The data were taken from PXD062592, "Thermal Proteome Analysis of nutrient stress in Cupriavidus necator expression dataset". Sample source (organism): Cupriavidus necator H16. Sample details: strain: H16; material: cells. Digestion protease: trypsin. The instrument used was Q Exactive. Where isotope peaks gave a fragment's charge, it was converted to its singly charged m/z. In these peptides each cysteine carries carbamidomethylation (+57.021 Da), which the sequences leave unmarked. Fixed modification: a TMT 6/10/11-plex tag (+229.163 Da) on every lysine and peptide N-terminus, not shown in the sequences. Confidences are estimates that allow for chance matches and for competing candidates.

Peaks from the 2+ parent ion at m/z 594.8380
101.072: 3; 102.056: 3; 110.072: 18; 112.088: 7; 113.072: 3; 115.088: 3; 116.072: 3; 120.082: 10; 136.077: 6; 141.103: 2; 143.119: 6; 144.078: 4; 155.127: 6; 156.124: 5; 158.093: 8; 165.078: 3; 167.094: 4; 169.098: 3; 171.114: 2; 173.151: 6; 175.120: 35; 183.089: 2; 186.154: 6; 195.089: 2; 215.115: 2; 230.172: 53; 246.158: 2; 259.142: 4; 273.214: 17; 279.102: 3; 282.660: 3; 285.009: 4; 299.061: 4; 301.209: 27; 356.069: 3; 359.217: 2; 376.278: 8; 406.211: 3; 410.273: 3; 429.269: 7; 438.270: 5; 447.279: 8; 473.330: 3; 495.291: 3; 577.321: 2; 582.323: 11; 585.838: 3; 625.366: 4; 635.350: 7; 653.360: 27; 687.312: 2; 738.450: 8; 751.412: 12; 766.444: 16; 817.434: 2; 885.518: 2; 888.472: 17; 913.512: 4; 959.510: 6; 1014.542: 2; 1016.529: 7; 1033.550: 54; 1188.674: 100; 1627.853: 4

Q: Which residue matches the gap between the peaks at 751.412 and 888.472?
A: The gap is 137.060, which matches histidine (H), residue mass 137.059.

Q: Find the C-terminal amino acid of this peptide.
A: Arginine, written R.

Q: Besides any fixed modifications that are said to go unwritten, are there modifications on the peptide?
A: No.

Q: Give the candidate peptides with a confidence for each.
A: AHGSALFTR
Confidence: secure, 99%

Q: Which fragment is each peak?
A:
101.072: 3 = unknown; 102.056: 3 = unknown; 110.072: 18 = imm(H); 112.088: 7 = imm(R-NH3); 113.072: 3 = unknown; 115.088: 3 = unknown; 116.072: 3 = unknown; 120.082: 10 = imm(F); 136.077: 6 = unknown; 141.103: 2 = unknown; 143.119: 6 = unknown; 144.078: 4 = unknown; 155.127: 6 = unknown; 156.124: 5 = unknown; 158.093: 8 = y1-NH3; 165.078: 3 = unknown; 167.094: 4 = unknown; 169.098: 3 = unknown; 171.114: 2 = unknown; 173.151: 6 = unknown; 175.120: 35 = y1; 183.089: 2 = unknown; 186.154: 6 = unknown; 195.089: 2 = unknown; 215.115: 2 = unknown; 230.172: 53 = cleaved tag; 246.158: 2 = unknown; 259.142: 4 = y2-NH3; 273.214: 17 = a1; 279.102: 3 = unknown; 282.660: 3 = b4-H2O(2+); 285.009: 4 = unknown; 299.061: 4 = unknown; 301.209: 27 = b1; 356.069: 3 = unknown; 359.217: 2 = unknown; 376.278: 8 = unknown; 406.211: 3 = y3-NH3; 410.273: 3 = a2; 429.269: 7 = unknown; 438.270: 5 = b2; 447.279: 8 = unknown; 473.330: 3 = unknown; 495.291: 3 = b3; 577.321: 2 = unknown; 582.323: 11 = b4; 585.838: 3 = precursor-H2O(2+); 625.366: 4 = a5; 635.350: 7 = b5-H2O; 653.360: 27 = b5; 687.312: 2 = unknown; 738.450: 8 = a6; 751.412: 12 = y7; 766.444: 16 = b6; 817.434: 2 = unknown; 885.518: 2 = a7; 888.472: 17 = y8; 913.512: 4 = b7; 959.510: 6 = unknown; 1014.542: 2 = unknown; 1016.529: 7 = unknown; 1033.550: 54 = unknown; 1188.674: 100 = precursor; 1627.853: 4 = unknown